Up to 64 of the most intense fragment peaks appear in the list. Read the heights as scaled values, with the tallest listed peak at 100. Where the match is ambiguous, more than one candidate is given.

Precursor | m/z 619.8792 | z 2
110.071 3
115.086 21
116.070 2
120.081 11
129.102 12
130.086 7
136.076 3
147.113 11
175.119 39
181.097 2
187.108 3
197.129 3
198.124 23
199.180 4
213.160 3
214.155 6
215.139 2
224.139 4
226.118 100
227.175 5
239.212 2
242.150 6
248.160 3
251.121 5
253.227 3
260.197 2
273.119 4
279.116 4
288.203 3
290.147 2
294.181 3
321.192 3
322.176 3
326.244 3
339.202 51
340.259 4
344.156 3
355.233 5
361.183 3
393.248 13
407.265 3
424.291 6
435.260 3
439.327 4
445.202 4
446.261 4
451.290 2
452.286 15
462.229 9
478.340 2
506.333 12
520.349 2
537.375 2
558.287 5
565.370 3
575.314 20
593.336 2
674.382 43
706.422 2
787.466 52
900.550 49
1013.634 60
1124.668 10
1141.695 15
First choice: PQLLIVLTADR
Est. probability: 0.99
Other contenders: nothing close
PTMs: none; Chemical formula: C56H99N15O16; Precursor error: +3.6 ppm; Share of listed intensity explained: 79%; Cleavages seen: 10 of 10
Ions assigned: 226.118 (b2) | 1013.634 (y9) | 787.466 (y7) | 339.202 (b3) | 900.550 (y8) | 674.382 (y6) | 175.119 (y1) | 198.124 (a2) | 575.314 (y5) | 1141.695 (y10) | 452.286 (b4) | 1124.668 (y10-NH3) | 462.229 (y4) | 214.155 (QL-CO internal) | 242.150 (QL internal) | 424.291 (a4) | 227.175 (LL internal) | 355.233 (QLL internal) | 558.287 (y5-NH3) | 445.202 (y4-NH3) | 340.259 (LLI internal) | 273.119 (y2-NH3) | 199.180 (LL-CO internal) | 439.327 (LLIV internal) | 344.156 (y3-NH3) | 435.260 (b4-NH3) | 361.183 (y3) | 326.244 (LIV internal) | 197.129 (LT-H2O internal) | 565.370 (b5) | 213.160 (IV internal) | 322.176 (b3-NH3) | 321.192 (b3-H2O) | 290.147 (y2) | 215.139 (LT internal) | 537.375 (a5)

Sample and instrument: The sample was obtained from Homo sapiens. Experimental condition: clinical group: histologically normal; time: adult; material: rectum; extract: basic reversed-phase peptide fractionation; method: basic reversed-phase fractionation, LTQ Orbitrap Elite; fraction: 10. Dissociation method: HCD.